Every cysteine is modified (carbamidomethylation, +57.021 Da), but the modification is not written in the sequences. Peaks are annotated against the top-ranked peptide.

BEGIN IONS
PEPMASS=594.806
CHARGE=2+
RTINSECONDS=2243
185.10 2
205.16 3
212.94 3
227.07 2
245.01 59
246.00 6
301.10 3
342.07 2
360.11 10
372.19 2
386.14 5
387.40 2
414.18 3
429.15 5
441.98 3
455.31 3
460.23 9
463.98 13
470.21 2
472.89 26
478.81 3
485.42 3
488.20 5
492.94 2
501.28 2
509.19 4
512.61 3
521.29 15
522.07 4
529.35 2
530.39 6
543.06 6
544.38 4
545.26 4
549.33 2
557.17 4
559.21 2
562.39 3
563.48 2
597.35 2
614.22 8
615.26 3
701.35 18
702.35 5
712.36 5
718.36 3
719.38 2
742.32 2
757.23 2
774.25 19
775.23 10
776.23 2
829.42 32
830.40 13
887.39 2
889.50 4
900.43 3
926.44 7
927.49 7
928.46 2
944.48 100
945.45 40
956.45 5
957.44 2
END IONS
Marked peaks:
a2	205.16
y2-H2O	227.07
y2	245.01
y3-H2O	342.07
y3	360.11
b4	460.23
y4-H2O	470.21
b8++	472.89
y4	488.20
b9++	521.29
b6	701.35
b6 isotope	702.35
y6-NH3	712.36
b7	829.42
b7 isotope	830.40
b8-H2O	926.44
b8	944.48
b8 isotope	945.45
y8	956.45
y8 isotope	957.44
First choice: TMARIQKDPE
Confidence in the match: 99%
Modified residues: none | Molecular formula: C49H85N15O17S | Theoretical neutral mass: 1187.5969 Da | Intensity explained: 67% | Bond coverage: 6 of 9 | Source protein: Heat shock protein sti1 homolog (sti1, Q9USI5) | Species: Schizosaccharomyces pombe

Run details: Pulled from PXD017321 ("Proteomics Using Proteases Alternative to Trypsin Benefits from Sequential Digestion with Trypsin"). The sample was prepared from Schizosaccharomyces pombe OY26. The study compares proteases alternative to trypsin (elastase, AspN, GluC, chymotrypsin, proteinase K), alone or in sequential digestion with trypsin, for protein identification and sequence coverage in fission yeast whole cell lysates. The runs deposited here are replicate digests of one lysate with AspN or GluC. Experimental condition: strain: oy26; material: whole cell lysate; extract: in-gel digest with GluC. The sample was digested using Glu-C. Acquisition details: instrument LTQ Orbitrap Elite, fragmentation CID. Expect fragment mass errors of up to 0.5 m/z.